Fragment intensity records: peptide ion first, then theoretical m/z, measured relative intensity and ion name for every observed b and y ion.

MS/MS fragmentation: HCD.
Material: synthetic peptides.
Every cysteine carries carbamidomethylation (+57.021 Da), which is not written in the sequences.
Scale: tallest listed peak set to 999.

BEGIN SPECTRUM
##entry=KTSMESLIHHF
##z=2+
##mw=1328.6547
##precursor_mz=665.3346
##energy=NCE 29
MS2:
166.086/263 y1
230.150/153 b2
303.145/985 y2
440.204/444 y3
514.266/83 b9++
550.763/83 y9++
553.288/111 y4
582.795/999 b10++
601.287/153 y10++
753.404/208 y6
777.381/139 b7
882.447/194 y7
890.465/277 b8
1013.487/125 y8
1027.524/818 b9
1100.519/513 y9
1201.567/361 y10
END SPECTRUM

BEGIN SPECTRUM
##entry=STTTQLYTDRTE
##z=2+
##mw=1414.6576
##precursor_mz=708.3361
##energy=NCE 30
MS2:
148.060/90 y1
189.087/140 b2
249.108/60 y2
290.135/30 b3
391.182/50 b4
405.209/170 y3
513.249/30 y8++
519.241/50 b5
520.236/150 y4
563.772/20 y9++
621.284/430 y5
632.325/60 b6
784.347/999 y6
897.431/729 y7
1025.490/350 y8
1126.537/230 y9
1227.585/140 y10
END SPECTRUM

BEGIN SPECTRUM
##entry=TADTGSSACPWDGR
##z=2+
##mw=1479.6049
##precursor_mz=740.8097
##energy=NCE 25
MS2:
173.092/220 b2
175.119/10 y1
232.140/230 y2
288.119/220 b3
347.167/110 y3
389.167/160 b4
446.188/100 b5
518.219/10 y9++
533.220/100 b6
546.730/40 y10++
597.254/70 y11++
620.252/60 b7
630.299/999 y5
654.767/120 y12++
690.286/10 y13++
691.289/80 b8
790.330/529 y6
851.320/130 b9
861.367/360 y7
948.399/440 y8
1035.431/350 y9
1092.453/559 y10
1134.452/10 b11
1193.500/250 y11
1249.479/30 b12
1308.527/290 y12
END SPECTRUM

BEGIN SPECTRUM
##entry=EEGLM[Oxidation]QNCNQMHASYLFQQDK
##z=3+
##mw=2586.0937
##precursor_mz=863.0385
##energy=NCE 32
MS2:
147.113/546 y1
259.092/437 b2
262.140/702 y2
316.114/890 b3
390.198/749 y3
429.198/250 b4
518.257/718 y4
618.804/219 y10++
665.325/999 y5
778.409/531 y6
885.390/250 y14++
941.473/484 y7
942.412/328 y15++
1006.441/406 y16++
1028.505/827 y8
1079.959/250 y17++
1099.542/624 y9
1220.467/94 b10
1236.601/765 y10
1367.641/156 y11
END SPECTRUM

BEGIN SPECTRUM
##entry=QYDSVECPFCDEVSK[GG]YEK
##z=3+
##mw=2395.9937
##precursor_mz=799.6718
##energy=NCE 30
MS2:
147.113/220 y1
276.155/130 y2
292.129/90 b2
407.156/80 b3
439.219/320 y3
494.188/50 b4
593.257/80 b5
636.282/90 y9++
681.357/190 y4
709.816/70 y10++
722.299/140 b6
758.343/999 y11++
768.389/759 y5
838.358/370 y12++
867.457/360 y6
882.330/190 b7
952.414/50 y14++
996.500/270 y7
1111.527/500 y8
1271.557/559 y9
1418.626/120 y10
1515.678/300 y11
END SPECTRUM

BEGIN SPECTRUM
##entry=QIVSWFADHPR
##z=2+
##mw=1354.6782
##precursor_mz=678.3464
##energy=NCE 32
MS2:
175.119/110 y1
242.150/440 b2
272.172/430 y2
341.218/130 b3
371.685/50 y6++
409.231/859 y3
428.250/40 b4
464.725/50 y7++
508.241/120 y8++
524.258/140 y4
557.775/90 y9++
595.295/410 y5
614.317/20 y10++
742.363/849 y6
928.442/460 y7
1015.474/999 y8
1114.543/999 y9
1227.627/40 y10
END SPECTRUM

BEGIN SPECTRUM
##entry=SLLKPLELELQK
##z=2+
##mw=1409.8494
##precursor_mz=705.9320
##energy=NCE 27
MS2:
147.113/80 y1
201.123/340 b2
275.171/70 y2
314.207/180 b3
388.255/90 y3
442.302/30 b4
485.284/50 y8++
512.308/30 b9++
517.298/40 y4
539.355/20 b5
549.332/240 y9++
605.874/110 y10++
630.382/60 y5
652.439/10 b6
662.416/10 y11++
759.425/30 y6
781.482/30 b7
872.509/30 y7
894.566/30 b8
969.562/999 y8
1023.608/80 b9
1097.656/100 y9
1136.693/50 b10
1210.741/40 y10
1264.751/30 b11
END SPECTRUM

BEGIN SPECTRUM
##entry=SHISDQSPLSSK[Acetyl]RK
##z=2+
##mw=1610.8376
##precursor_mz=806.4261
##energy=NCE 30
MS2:
225.098/999 b2
338.182/749 b3
425.214/150 b4
540.241/300 b5
637.839/70 y11++
647.383/150 y5
668.300/70 b6
694.381/360 y12++
733.373/80 b13++
755.332/230 b7
762.910/180 y13++
857.520/410 y7
944.552/270 y8
1072.611/320 y9
1187.638/190 y10
1274.670/779 y11
1387.754/420 y12
END SPECTRUM

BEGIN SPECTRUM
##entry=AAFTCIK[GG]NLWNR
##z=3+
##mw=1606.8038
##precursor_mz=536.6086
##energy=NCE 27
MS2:
143.081/360 b2
175.119/110 y1
289.162/260 y2
290.150/60 b3
294.666/70 y4++
351.688/40 y5++
391.198/60 b4
472.757/200 y6++
475.241/999 y3
529.299/160 y7++
551.228/60 b5
588.325/290 y4
609.314/500 y8++
659.838/729 y9++
660.332/460 b10++
664.312/70 b6
702.368/669 y5
733.372/819 y10++
768.891/150 y11++
906.450/40 b7
944.506/280 y6
1057.590/100 y7
1217.621/50 y8
END SPECTRUM